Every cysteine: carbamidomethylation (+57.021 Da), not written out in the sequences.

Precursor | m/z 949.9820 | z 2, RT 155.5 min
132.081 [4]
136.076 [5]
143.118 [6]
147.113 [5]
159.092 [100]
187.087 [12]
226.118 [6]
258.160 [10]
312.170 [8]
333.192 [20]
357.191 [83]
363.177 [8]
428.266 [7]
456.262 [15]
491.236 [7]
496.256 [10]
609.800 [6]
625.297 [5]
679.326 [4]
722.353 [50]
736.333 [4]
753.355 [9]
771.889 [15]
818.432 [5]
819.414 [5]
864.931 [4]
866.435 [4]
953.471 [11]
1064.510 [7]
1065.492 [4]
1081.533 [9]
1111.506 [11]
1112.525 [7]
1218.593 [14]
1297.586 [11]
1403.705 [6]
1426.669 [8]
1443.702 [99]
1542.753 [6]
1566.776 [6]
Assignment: GLWVPQHQSIQEYWK (0.99)
Modified residues: none
Formula: C90H127N23O23
Calculated monoisotopic mass: 1897.9475 Da
Error: +1.0 ppm
Intensity explained: 87%
Bond coverage: 12 of 14
Protein's organism: Homo sapiens
Order taken from the database: G1-L2, P5-Q6
Ions assigned: 136.076 imm Y | 143.118 a2 | 147.113 y1 | 159.092 imm W | 226.118 internal PQ | 333.192 y2 | 357.191 b3 | 363.177 internal PQH | 428.266 a4 | 456.262 b4 | 491.236 internal PQHQ | 496.256 y3 | 609.800 y9++ | 625.297 y4 | 722.353 y11++ | 736.333 y5-NH3 | 753.355 y5 | 771.889 y12++ | 818.432 b7 | 864.931 y13++ | 866.435 y6 | 953.471 y7 | 1064.510 y8-NH3 | 1081.533 y8 | 1218.593 y9 | 1403.705 b12 | 1426.669 y11-NH3 | 1443.702 y11 | 1566.776 b13

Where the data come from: The sample comes from Homo sapiens. Recorded for this sample: material: peripheral blood mononuclear cell nuclear extract; treatment: none (nuclear proteome); extract: nuclear extract, FASP digest; method: label-free, SAX fractionation; fraction: SAX pH 5. The protein sample was treated with trypsin for digestion. Fragmentation mode: HCD.